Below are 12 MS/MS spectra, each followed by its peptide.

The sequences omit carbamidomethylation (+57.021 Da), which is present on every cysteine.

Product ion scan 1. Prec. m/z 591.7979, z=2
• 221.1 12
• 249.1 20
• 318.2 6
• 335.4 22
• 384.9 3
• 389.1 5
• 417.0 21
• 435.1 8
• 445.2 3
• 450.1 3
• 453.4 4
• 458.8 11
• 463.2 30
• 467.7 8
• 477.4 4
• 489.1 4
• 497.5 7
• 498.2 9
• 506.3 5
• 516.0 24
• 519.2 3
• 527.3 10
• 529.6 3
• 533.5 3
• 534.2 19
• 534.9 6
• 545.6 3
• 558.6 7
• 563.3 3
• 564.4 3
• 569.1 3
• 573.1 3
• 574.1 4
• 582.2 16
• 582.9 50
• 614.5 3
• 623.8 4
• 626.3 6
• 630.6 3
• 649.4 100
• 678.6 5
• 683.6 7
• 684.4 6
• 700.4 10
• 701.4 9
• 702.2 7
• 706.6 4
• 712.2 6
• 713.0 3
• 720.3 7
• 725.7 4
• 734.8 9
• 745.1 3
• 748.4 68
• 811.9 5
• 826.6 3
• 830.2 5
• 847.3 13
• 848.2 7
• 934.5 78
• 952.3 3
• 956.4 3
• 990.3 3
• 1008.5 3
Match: TFSVVWQCR [0.99]
Peak assignments:
• 221.1 12 = a2
• 249.1 20 = b2
• 318.2 6 = none
• 335.4 22 = y2
• 384.9 3 = none
• 389.1 5 = none
• 417.0 21 = none
• 435.1 8 = b4
• 445.2 3 = y3-H2O
• 450.1 3 = none
• 453.4 4 = none
• 458.8 11 = y7-H2O++
• 463.2 30 = y3
• 467.7 8 = y7++
• 477.4 4 = none
• 489.1 4 = none
• 497.5 7 = none
• 498.2 9 = none
• 506.3 5 = none
• 516.0 24 = none
• 519.2 3 = none
• 527.3 10 = none
• 529.6 3 = none
• 533.5 3 = none
• 534.2 19 = b5
• 534.9 6 = none
• 545.6 3 = none
• 558.6 7 = none
• 563.3 3 = none
• 564.4 3 = none
• 569.1 3 = none
• 573.1 3 = none
• 574.1 4 = none
• 582.2 16 = none
• 582.9 50 = p-H2O++
• 614.5 3 = none
• 623.8 4 = none
• 626.3 6 = none
• 630.6 3 = none
• 649.4 100 = y4
• 678.6 5 = none
• 683.6 7 = none
• 684.4 6 = none
• 700.4 10 = none
• 701.4 9 = none
• 702.2 7 = none
• 706.6 4 = none
• 712.2 6 = none
• 713.0 3 = none
• 720.3 7 = b6
• 725.7 4 = none
• 734.8 9 = none
• 745.1 3 = none
• 748.4 68 = y5
• 811.9 5 = none
• 826.6 3 = none
• 830.2 5 = none
• 847.3 13 = y6
• 848.2 7 = y6 isotope
• 934.5 78 = y7
• 952.3 3 = none
• 956.4 3 = none
• 990.3 3 = b8-H2O
• 1008.5 3 = b8

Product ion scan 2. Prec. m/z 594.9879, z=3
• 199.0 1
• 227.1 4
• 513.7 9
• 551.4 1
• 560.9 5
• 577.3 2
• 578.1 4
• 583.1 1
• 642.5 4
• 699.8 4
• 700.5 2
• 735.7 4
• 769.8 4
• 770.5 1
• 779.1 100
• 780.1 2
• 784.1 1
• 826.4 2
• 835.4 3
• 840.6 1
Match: ILSADEPVLRDNEALK [0.90]
Peak assignments:
• 199.0 1 = none
• 227.1 4 = b2
• 513.7 9 = y14-H2O+++
• 551.4 1 = none
• 560.9 5 = none
• 577.3 2 = none
• 578.1 4 = y10++
• 583.1 1 = none
• 642.5 4 = y11++
• 699.8 4 = y12++
• 700.5 2 = none
• 735.7 4 = y13++
• 769.8 4 = y14-H2O++
• 770.5 1 = none
• 779.1 100 = y14++
• 780.1 2 = none
• 784.1 1 = none
• 826.4 2 = y15-H2O++
• 835.4 3 = y15++
• 840.6 1 = none

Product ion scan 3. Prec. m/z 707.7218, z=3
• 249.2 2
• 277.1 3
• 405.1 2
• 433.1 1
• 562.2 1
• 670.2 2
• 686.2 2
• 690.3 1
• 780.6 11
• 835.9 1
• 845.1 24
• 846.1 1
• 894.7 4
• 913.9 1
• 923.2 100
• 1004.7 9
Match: IYGVEPVESAVLSGGKPGPHK [0.90]
Peak assignments:
• 249.2 2 = none
• 277.1 3 = b2
• 405.1 2 = none
• 433.1 1 = none
• 562.2 1 = b5
• 670.2 2 = y20+++
• 686.2 2 = none
• 690.3 1 = none
• 780.6 11 = y16++
• 835.9 1 = none
• 845.1 24 = y17++
• 846.1 1 = none
• 894.7 4 = y18++
• 913.9 1 = none
• 923.2 100 = y19++
• 1004.7 9 = y20++

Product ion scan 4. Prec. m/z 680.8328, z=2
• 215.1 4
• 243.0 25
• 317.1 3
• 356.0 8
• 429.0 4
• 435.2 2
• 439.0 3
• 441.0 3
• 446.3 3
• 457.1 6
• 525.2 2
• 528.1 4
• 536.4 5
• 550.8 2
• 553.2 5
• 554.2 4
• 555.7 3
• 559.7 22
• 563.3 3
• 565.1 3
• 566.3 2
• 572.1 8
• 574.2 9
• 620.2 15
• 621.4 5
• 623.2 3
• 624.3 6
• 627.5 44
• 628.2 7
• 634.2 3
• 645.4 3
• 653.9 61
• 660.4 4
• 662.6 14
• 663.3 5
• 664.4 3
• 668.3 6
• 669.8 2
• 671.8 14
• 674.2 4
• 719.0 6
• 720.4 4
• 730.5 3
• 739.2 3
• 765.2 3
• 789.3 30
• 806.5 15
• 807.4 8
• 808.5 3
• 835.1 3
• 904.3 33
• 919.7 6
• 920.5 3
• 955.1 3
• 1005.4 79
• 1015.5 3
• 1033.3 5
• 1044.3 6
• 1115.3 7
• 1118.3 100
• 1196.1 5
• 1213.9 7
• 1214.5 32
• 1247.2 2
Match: IEITDDPMEAVK [0.99]
Peak assignments:
• 215.1 4 = a2
• 243.0 25 = b2
• 317.1 3 = y3
• 356.0 8 = b3
• 429.0 4 = none
• 435.2 2 = none
• 439.0 3 = none
• 441.0 3 = none
• 446.3 3 = y4
• 457.1 6 = b4
• 525.2 2 = none
• 528.1 4 = none
• 536.4 5 = none
• 550.8 2 = none
• 553.2 5 = none
• 554.2 4 = none
• 555.7 3 = none
• 559.7 22 = y10++
• 563.3 3 = none
• 565.1 3 = none
• 566.3 2 = none
• 572.1 8 = b5
• 574.2 9 = none
• 620.2 15 = none
• 621.4 5 = none
• 623.2 3 = none
• 624.3 6 = none
• 627.5 44 = none
• 628.2 7 = none
• 634.2 3 = none
• 645.4 3 = none
• 653.9 61 = none
• 660.4 4 = none
• 662.6 14 = none
• 663.3 5 = none
• 664.4 3 = none
• 668.3 6 = none
• 669.8 2 = none
• 671.8 14 = p-H2O++
• 674.2 4 = y6
• 719.0 6 = none
• 720.4 4 = none
• 730.5 3 = none
• 739.2 3 = none
• 765.2 3 = none
• 789.3 30 = y7
• 806.5 15 = none
• 807.4 8 = none
• 808.5 3 = none
• 835.1 3 = none
• 904.3 33 = y8
• 919.7 6 = none
• 920.5 3 = none
• 955.1 3 = none
• 1005.4 79 = y9
• 1015.5 3 = none
• 1033.3 5 = none
• 1044.3 6 = b9
• 1115.3 7 = b10
• 1118.3 100 = y10
• 1196.1 5 = none
• 1213.9 7 = none
• 1214.5 32 = b11
• 1247.2 2 = none

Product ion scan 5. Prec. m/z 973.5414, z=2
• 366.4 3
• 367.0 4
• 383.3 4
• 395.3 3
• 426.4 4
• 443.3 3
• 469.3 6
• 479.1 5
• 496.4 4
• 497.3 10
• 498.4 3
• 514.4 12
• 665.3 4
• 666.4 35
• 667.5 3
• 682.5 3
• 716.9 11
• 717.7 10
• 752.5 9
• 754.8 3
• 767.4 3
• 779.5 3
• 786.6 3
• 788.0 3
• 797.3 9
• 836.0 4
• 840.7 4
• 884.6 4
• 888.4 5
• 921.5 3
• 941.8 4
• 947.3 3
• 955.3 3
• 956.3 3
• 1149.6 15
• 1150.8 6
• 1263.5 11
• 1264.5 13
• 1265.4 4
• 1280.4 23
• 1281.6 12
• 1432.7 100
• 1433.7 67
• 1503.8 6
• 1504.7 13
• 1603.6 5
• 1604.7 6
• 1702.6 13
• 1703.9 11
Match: GISNAAPADCPLIPLLVPK [0.99]
Peak assignments:
• 366.4 3 = none
• 367.0 4 = none
• 383.3 4 = none
• 395.3 3 = none
• 426.4 4 = none
• 443.3 3 = b5
• 469.3 6 = none
• 479.1 5 = none
• 496.4 4 = none
• 497.3 10 = b6-NH3
• 498.4 3 = b6-NH3 isotope
• 514.4 12 = b6
• 665.3 4 = b8-NH3
• 666.4 35 = y6
• 667.5 3 = y6 isotope
• 682.5 3 = b8
• 716.9 11 = y13++
• 717.7 10 = none
• 752.5 9 = y14++
• 754.8 3 = none
• 767.4 3 = none
• 779.5 3 = y7
• 786.6 3 = none
• 788.0 3 = y15++
• 797.3 9 = b9
• 836.0 4 = y16-H2O++
• 840.7 4 = none
• 884.6 4 = none
• 888.4 5 = y17++
• 921.5 3 = none
• 941.8 4 = none
• 947.3 3 = none
• 955.3 3 = none
• 956.3 3 = none
• 1149.6 15 = y10
• 1150.8 6 = y10 isotope
• 1263.5 11 = b13-NH3
• 1264.5 13 = y11
• 1265.4 4 = y11 isotope
• 1280.4 23 = b13
• 1281.6 12 = none
• 1432.7 100 = y13
• 1433.7 67 = y13 isotope
• 1503.8 6 = y14
• 1504.7 13 = none
• 1603.6 5 = b16
• 1604.7 6 = none
• 1702.6 13 = b17
• 1703.9 11 = none

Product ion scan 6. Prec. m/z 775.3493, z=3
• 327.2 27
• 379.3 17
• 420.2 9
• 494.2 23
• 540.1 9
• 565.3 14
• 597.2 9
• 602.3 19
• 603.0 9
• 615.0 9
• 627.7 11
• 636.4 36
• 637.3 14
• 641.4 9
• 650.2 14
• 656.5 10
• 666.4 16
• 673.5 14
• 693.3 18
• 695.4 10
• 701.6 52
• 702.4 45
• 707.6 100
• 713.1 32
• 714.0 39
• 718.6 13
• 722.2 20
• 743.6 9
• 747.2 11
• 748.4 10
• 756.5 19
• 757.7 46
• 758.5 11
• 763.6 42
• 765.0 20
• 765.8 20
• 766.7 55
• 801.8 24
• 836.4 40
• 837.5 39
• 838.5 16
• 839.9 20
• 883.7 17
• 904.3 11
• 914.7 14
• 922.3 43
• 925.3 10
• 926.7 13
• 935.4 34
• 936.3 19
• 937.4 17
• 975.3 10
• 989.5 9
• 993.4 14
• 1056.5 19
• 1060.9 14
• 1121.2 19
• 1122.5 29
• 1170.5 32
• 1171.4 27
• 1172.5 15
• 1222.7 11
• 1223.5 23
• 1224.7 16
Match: ADPTSSYTVAQYNSPFEFSGR [0.90]
Peak assignments:
• 327.2 27 = none
• 379.3 17 = none
• 420.2 9 = y7++
• 494.2 23 = none
• 540.1 9 = none
• 565.3 14 = none
• 597.2 9 = none
• 602.3 19 = y10++
• 603.0 9 = none
• 615.0 9 = none
• 627.7 11 = none
• 636.4 36 = none
• 637.3 14 = none
• 641.4 9 = none
• 650.2 14 = none
• 656.5 10 = none
• 666.4 16 = y11++
• 673.5 14 = none
• 693.3 18 = none
• 695.4 10 = none
• 701.6 52 = y12++
• 702.4 45 = none
• 707.6 100 = none
• 713.1 32 = none
• 714.0 39 = none
• 718.6 13 = none
• 722.2 20 = b7
• 743.6 9 = b14++
• 747.2 11 = none
• 748.4 10 = none
• 756.5 19 = none
• 757.7 46 = none
• 758.5 11 = none
• 763.6 42 = none
• 765.0 20 = none
• 765.8 20 = none
• 766.7 55 = none
• 801.8 24 = y14++
• 836.4 40 = none
• 837.5 39 = none
• 838.5 16 = none
• 839.9 20 = none
• 883.7 17 = y15++
• 904.3 11 = b9-H2O
• 914.7 14 = none
• 922.3 43 = b9
• 925.3 10 = none
• 926.7 13 = none
• 935.4 34 = none
• 936.3 19 = none
• 937.4 17 = none
• 975.3 10 = none
• 989.5 9 = none
• 993.4 14 = b10
• 1056.5 19 = none
• 1060.9 14 = none
• 1121.2 19 = none
• 1122.5 29 = none
• 1170.5 32 = none
• 1171.4 27 = none
• 1172.5 15 = none
• 1222.7 11 = none
• 1223.5 23 = none
• 1224.7 16 = none

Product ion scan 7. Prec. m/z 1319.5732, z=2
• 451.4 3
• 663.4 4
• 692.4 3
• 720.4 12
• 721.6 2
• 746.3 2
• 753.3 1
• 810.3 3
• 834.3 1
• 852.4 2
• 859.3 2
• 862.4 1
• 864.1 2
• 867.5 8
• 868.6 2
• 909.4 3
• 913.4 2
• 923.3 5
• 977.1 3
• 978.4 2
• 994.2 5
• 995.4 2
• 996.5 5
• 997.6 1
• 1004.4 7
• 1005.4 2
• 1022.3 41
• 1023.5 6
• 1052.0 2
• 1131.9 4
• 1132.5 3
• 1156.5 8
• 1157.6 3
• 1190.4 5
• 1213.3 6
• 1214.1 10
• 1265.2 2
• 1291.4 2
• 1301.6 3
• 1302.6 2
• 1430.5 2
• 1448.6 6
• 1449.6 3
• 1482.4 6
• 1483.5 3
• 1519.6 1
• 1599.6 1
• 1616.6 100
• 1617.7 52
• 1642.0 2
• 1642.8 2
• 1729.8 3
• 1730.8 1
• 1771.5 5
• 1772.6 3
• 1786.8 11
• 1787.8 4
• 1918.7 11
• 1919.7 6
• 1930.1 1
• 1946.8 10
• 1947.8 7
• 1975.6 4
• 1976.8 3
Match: VLYCGVCGLPAEYCEFGPDFER [0.99]
Peak assignments:
• 451.4 3 = y3
• 663.4 4 = y5
• 692.4 3 = b6
• 720.4 12 = y6
• 721.6 2 = y6 isotope
• 746.3 2 = none
• 753.3 1 = none
• 810.3 3 = none
• 834.3 1 = none
• 852.4 2 = b7
• 859.3 2 = none
• 862.4 1 = none
• 864.1 2 = none
• 867.5 8 = y7
• 868.6 2 = y7 isotope
• 909.4 3 = b8
• 913.4 2 = none
• 923.3 5 = none
• 977.1 3 = none
• 978.4 2 = y8-H2O
• 994.2 5 = none
• 995.4 2 = none
• 996.5 5 = y8
• 997.6 1 = y8 isotope
• 1004.4 7 = b9-H2O
• 1005.4 2 = b9-H2O isotope
• 1022.3 41 = b9
• 1023.5 6 = none
• 1052.0 2 = none
• 1131.9 4 = y19++
• 1132.5 3 = none
• 1156.5 8 = y9
• 1157.6 3 = y9 isotope
• 1190.4 5 = b11
• 1213.3 6 = none
• 1214.1 10 = none
• 1265.2 2 = none
• 1291.4 2 = none
• 1301.6 3 = none
• 1302.6 2 = none
• 1430.5 2 = y11-H2O
• 1448.6 6 = y11
• 1449.6 3 = y11 isotope
• 1482.4 6 = none
• 1483.5 3 = none
• 1519.6 1 = none
• 1599.6 1 = none
• 1616.6 100 = y13
• 1617.7 52 = y13 isotope
• 1642.0 2 = none
• 1642.8 2 = b14
• 1729.8 3 = y14
• 1730.8 1 = y14 isotope
• 1771.5 5 = none
• 1772.6 3 = none
• 1786.8 11 = y15
• 1787.8 4 = y15 isotope
• 1918.7 11 = b16
• 1919.7 6 = b16 isotope
• 1930.1 1 = none
• 1946.8 10 = y16
• 1947.8 7 = none
• 1975.6 4 = none
• 1976.8 3 = none

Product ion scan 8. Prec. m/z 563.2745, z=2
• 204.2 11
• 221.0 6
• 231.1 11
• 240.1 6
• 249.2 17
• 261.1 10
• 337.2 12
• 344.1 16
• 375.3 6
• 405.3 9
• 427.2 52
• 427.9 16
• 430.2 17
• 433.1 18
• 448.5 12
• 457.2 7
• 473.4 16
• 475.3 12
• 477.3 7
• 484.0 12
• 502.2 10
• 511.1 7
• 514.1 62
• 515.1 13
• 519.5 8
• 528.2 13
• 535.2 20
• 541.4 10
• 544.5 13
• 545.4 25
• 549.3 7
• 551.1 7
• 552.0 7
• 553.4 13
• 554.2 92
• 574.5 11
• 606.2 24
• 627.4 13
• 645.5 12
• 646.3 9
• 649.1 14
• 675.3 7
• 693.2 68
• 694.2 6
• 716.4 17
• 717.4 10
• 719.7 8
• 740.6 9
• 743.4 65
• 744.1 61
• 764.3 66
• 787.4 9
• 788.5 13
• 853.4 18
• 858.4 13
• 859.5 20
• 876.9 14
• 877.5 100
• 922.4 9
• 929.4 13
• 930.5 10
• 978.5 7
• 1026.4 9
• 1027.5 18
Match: FTIASASEDGK [0.99]
Peak assignments:
• 204.2 11 = y2
• 221.0 6 = a2
• 231.1 11 = b2-H2O
• 240.1 6 = none
• 249.2 17 = b2
• 261.1 10 = none
• 337.2 12 = none
• 344.1 16 = b3-H2O
• 375.3 6 = none
• 405.3 9 = a4
• 427.2 52 = none
• 427.9 16 = none
• 430.2 17 = y4-H2O or y9-H2O++
• 433.1 18 = b4
• 448.5 12 = none
• 457.2 7 = none
• 473.4 16 = none
• 475.3 12 = none
• 477.3 7 = none
• 484.0 12 = none
• 502.2 10 = b5-H2O
• 511.1 7 = none
• 514.1 62 = none
• 515.1 13 = none
• 519.5 8 = none
• 528.2 13 = none
• 535.2 20 = y5
• 541.4 10 = none
• 544.5 13 = none
• 545.4 25 = none
• 549.3 7 = none
• 551.1 7 = none
• 552.0 7 = none
• 553.4 13 = none
• 554.2 92 = p-H2O++
• 574.5 11 = none
• 606.2 24 = y6
• 627.4 13 = none
• 645.5 12 = none
• 646.3 9 = none
• 649.1 14 = none
• 675.3 7 = y7-H2O
• 693.2 68 = y7
• 694.2 6 = y7 isotope
• 716.4 17 = none
• 717.4 10 = none
• 719.7 8 = none
• 740.6 9 = none
• 743.4 65 = none
• 744.1 61 = none
• 764.3 66 = y8
• 787.4 9 = none
• 788.5 13 = none
• 853.4 18 = none
• 858.4 13 = none
• 859.5 20 = none
• 876.9 14 = none
• 877.5 100 = y9
• 922.4 9 = b9
• 929.4 13 = none
• 930.5 10 = none
• 978.5 7 = y10
• 1026.4 9 = none
• 1027.5 18 = none

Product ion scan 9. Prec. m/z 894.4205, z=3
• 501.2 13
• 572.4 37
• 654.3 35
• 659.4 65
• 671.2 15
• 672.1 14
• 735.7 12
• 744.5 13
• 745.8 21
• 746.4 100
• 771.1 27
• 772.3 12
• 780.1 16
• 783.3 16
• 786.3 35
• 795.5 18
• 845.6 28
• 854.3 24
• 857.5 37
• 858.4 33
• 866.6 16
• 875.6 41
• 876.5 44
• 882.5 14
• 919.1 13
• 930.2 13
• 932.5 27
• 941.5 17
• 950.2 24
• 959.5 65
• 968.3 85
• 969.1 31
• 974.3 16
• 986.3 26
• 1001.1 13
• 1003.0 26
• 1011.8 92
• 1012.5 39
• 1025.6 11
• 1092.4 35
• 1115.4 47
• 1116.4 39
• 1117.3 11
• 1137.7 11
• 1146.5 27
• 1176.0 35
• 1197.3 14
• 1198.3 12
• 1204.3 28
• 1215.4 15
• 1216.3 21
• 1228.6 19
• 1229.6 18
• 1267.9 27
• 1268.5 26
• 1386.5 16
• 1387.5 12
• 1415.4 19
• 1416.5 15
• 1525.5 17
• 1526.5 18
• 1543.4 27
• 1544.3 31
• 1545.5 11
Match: SSGVTAEGEGVKVESTACSVSPTADQK [0.90]
Peak assignments:
• 501.2 13 = none
• 572.4 37 = none
• 654.3 35 = none
• 659.4 65 = y6
• 671.2 15 = none
• 672.1 14 = none
• 735.7 12 = none
• 744.5 13 = none
• 745.8 21 = none
• 746.4 100 = y7
• 771.1 27 = none
• 772.3 12 = none
• 780.1 16 = none
• 783.3 16 = none
• 786.3 35 = none
• 795.5 18 = b17++
• 845.6 28 = y8 or y16-H2O++
• 854.3 24 = none
• 857.5 37 = none
• 858.4 33 = none
• 866.6 16 = b18-H2O++
• 875.6 41 = b18++ or b10
• 876.5 44 = none
• 882.5 14 = none
• 919.1 13 = b19++
• 930.2 13 = none
• 932.5 27 = y9 or y18++
• 941.5 17 = none
• 950.2 24 = none
• 959.5 65 = b20-H2O++
• 968.3 85 = b20++
• 969.1 31 = none
• 974.3 16 = b11
• 986.3 26 = none
• 1001.1 13 = none
• 1003.0 26 = b21-H2O++
• 1011.8 92 = b21++
• 1012.5 39 = none
• 1025.6 11 = y20++
• 1092.4 35 = y10
• 1115.4 47 = none
• 1116.4 39 = none
• 1117.3 11 = none
• 1137.7 11 = b24-H2O++
• 1146.5 27 = b24++ or y11-NH3
• 1176.0 35 = y23++
• 1197.3 14 = none
• 1198.3 12 = none
• 1204.3 28 = b25++
• 1215.4 15 = none
• 1216.3 21 = none
• 1228.6 19 = none
• 1229.6 18 = none
• 1267.9 27 = none
• 1268.5 26 = b26++
• 1386.5 16 = none
• 1387.5 12 = none
• 1415.4 19 = none
• 1416.5 15 = none
• 1525.5 17 = none
• 1526.5 18 = none
• 1543.4 27 = none
• 1544.3 31 = none
• 1545.5 11 = none

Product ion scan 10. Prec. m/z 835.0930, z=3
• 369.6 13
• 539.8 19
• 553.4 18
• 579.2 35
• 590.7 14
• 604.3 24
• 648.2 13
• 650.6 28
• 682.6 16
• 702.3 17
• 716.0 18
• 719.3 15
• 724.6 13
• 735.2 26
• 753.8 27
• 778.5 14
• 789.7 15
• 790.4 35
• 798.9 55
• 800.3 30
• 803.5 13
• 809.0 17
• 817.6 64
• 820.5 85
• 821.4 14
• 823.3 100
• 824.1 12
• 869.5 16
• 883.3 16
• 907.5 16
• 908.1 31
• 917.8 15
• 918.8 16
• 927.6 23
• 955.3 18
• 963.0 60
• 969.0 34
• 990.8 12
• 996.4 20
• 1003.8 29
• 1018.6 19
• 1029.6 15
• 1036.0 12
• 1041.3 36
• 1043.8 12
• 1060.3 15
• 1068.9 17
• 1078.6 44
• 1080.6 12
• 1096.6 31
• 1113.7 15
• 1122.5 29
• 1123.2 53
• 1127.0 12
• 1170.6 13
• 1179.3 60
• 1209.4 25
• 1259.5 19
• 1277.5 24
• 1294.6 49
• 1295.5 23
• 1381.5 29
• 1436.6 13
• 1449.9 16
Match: KGVTFACMNSIGDSQSGLATFALK [0.90]
Peak assignments:
• 369.6 13 = none
• 539.8 19 = none
• 553.4 18 = none
• 579.2 35 = y5
• 590.7 14 = none
• 604.3 24 = b6
• 648.2 13 = y13++
• 650.6 28 = none
• 682.6 16 = none
• 702.3 17 = none
• 716.0 18 = none
• 719.3 15 = none
• 724.6 13 = none
• 735.2 26 = b14++
• 753.8 27 = none
• 778.5 14 = none
• 789.7 15 = none
• 790.4 35 = none
• 798.9 55 = b15++
• 800.3 30 = none
• 803.5 13 = y8-NH3
• 809.0 17 = none
• 817.6 64 = none
• 820.5 85 = y8
• 821.4 14 = y8 isotope
• 823.3 100 = none
• 824.1 12 = none
• 869.5 16 = none
• 883.3 16 = none
• 907.5 16 = y9
• 908.1 31 = none
• 917.8 15 = none
• 918.8 16 = none
• 927.6 23 = b18++
• 955.3 18 = none
• 963.0 60 = b19++
• 969.0 34 = none
• 990.8 12 = none
• 996.4 20 = none
• 1003.8 29 = none
• 1018.6 19 = none
• 1029.6 15 = none
• 1036.0 12 = none
• 1041.3 36 = none
• 1043.8 12 = none
• 1060.3 15 = none
• 1068.9 17 = none
• 1078.6 44 = none
• 1080.6 12 = none
• 1096.6 31 = b10
• 1113.7 15 = none
• 1122.5 29 = y11 or b22++
• 1123.2 53 = none
• 1127.0 12 = none
• 1170.6 13 = none
• 1179.3 60 = b23++
• 1209.4 25 = b11
• 1259.5 19 = none
• 1277.5 24 = none
• 1294.6 49 = y13
• 1295.5 23 = y13 isotope
• 1381.5 29 = b13
• 1436.6 13 = none
• 1449.9 16 = none

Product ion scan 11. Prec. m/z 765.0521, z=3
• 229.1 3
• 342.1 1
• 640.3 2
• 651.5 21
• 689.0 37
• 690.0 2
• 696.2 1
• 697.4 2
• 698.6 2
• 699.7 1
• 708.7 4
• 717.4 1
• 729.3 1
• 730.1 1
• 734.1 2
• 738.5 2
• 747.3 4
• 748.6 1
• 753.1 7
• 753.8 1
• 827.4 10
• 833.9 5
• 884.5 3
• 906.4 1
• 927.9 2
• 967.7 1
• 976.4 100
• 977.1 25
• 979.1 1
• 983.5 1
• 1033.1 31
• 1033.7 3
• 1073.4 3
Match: VELPSNPEDALEVFVDGHAVR [0.90]
Peak assignments:
• 229.1 3 = b2
• 342.1 1 = none
• 640.3 2 = b6
• 651.5 21 = y18+++
• 689.0 37 = none
• 690.0 2 = none
• 696.2 1 = none
• 697.4 2 = none
• 698.6 2 = none
• 699.7 1 = none
• 708.7 4 = none
• 717.4 1 = none
• 729.3 1 = none
• 730.1 1 = none
• 734.1 2 = none
• 738.5 2 = none
• 747.3 4 = none
• 748.6 1 = none
• 753.1 7 = none
• 753.8 1 = none
• 827.4 10 = y15++
• 833.9 5 = none
• 884.5 3 = y16++
• 906.4 1 = none
• 927.9 2 = y17++
• 967.7 1 = none
• 976.4 100 = y18++
• 977.1 25 = none
• 979.1 1 = none
• 983.5 1 = none
• 1033.1 31 = y19++
• 1033.7 3 = none
• 1073.4 3 = none

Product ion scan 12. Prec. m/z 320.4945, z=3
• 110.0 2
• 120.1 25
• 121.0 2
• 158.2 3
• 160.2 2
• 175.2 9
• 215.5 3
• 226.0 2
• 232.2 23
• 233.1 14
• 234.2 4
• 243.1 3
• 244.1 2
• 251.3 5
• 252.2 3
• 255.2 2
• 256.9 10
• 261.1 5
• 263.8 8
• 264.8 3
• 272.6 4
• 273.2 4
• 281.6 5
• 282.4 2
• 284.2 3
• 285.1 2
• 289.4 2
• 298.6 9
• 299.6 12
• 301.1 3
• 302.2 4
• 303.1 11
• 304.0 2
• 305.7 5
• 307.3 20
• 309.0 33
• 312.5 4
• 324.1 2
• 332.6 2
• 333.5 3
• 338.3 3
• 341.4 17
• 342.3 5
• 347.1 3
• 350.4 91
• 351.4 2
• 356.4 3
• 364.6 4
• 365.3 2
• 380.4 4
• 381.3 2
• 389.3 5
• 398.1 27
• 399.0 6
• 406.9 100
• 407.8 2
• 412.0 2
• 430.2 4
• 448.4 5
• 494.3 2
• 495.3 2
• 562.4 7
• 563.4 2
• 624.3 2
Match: FIHNESGR [0.99]
Peak assignments:
• 110.0 2 = none
• 120.1 25 = immonium F
• 121.0 2 = none
• 158.2 3 = none
• 160.2 2 = none
• 175.2 9 = y1
• 215.5 3 = none
• 226.0 2 = none
• 232.2 23 = y2
• 233.1 14 = none
• 234.2 4 = none
• 243.1 3 = none
• 244.1 2 = none
• 251.3 5 = none
• 252.2 3 = none
• 255.2 2 = none
• 256.9 10 = b4++
• 261.1 5 = b2
• 263.8 8 = none
• 264.8 3 = none
• 272.6 4 = none
• 273.2 4 = none
• 281.6 5 = none
• 282.4 2 = none
• 284.2 3 = none
• 285.1 2 = none
• 289.4 2 = none
• 298.6 9 = none
• 299.6 12 = none
• 301.1 3 = none
• 302.2 4 = none
• 303.1 11 = none
• 304.0 2 = none
• 305.7 5 = none
• 307.3 20 = none
• 309.0 33 = none
• 312.5 4 = none
• 324.1 2 = none
• 332.6 2 = none
• 333.5 3 = none
• 338.3 3 = none
• 341.4 17 = y6-H2O++
• 342.3 5 = none
• 347.1 3 = none
• 350.4 91 = y6++
• 351.4 2 = none
• 356.4 3 = none
• 364.6 4 = none
• 365.3 2 = none
• 380.4 4 = none
• 381.3 2 = none
• 389.3 5 = none
• 398.1 27 = b3
• 399.0 6 = b3 isotope
• 406.9 100 = y7++
• 407.8 2 = none
• 412.0 2 = none
• 430.2 4 = none
• 448.4 5 = y4
• 494.3 2 = none
• 495.3 2 = none
• 562.4 7 = y5
• 563.4 2 = y5 isotope
• 624.3 2 = none

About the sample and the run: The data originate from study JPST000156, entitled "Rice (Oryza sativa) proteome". Sample from Oryza sativa. Shotgun proteogenomics of undifferentiated cultured rice cells to build a proteome database that maps peptides to the rice genome and finds novel gene features. Tryptic digests were analysed unfractionated or after strong cation exchange or isoelectric focusing fractionation. Protease used: trypsin. Mass spectrometer used: LTQ Orbitrap. The fragment scans are low resolution (about ±0.5 m/z).